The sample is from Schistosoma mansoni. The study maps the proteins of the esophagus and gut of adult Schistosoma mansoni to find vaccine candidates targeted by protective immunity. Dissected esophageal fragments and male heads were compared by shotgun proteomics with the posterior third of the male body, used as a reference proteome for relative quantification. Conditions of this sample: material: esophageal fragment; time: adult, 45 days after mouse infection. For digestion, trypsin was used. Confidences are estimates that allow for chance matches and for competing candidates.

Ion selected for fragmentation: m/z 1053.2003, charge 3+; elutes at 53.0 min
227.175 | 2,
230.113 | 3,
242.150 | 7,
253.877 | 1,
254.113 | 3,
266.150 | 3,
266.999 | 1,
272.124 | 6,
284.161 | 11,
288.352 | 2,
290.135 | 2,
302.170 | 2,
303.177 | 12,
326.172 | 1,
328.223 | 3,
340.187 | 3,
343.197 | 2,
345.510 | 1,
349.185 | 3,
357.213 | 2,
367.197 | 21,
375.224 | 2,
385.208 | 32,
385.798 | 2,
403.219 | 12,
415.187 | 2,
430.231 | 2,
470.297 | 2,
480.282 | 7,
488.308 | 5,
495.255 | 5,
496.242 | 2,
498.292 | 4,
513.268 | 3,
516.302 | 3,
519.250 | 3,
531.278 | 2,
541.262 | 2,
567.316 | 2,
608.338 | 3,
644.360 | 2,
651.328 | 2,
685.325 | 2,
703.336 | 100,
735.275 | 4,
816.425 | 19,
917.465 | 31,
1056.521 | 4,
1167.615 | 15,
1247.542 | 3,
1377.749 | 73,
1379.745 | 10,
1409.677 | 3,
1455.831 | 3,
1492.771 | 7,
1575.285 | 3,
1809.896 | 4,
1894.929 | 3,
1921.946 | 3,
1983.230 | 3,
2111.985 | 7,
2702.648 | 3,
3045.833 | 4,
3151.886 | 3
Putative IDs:
1) LTSTIQTSTITDSTSQDPILHTIPSSEQR: 0.90
PTMs: none
Molecular formula: C132H221N37O52
Calculated mass: 3156.5786 Da
Precursor mass error: +0.1 ppm
Matched intensity: 74%
Bonds covered: 13 of 28
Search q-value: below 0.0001
Protein: HECT-type E3 ubiquitin transferase (A0A3Q0KSC8)
Location: 2487-2515
Taxon: Schistosoma mansoni
Order not shown by the fragments: L1-S3, T7-I10, T11-Q16, P18-I19, L20-H21, P24-S25, S26-E27, Q28-R29
Annotation:
ion	m/z
internal-IL	227.175
internal-QT	230.113
internal-IQ	242.150
internal-PSS-H2O	254.113
internal-PSS	272.124
b3-H2O	284.161
internal-TST	290.135
b3	302.170
y2	303.177
internal-DPI	326.172
internal-TIQ	343.197
a4	375.224
b4-H2O	385.208
b4	403.219
y3-NH3	415.187
internal-STIQ	430.231
a5	488.308
b5-H2O	498.292
b5	516.302
y4	519.250
b6	644.360
y6-H2O	685.325
y6	703.336
y7	816.425
y8	917.465
y19²⁺	1056.521
y10	1167.615
y12	1377.749
y13	1492.771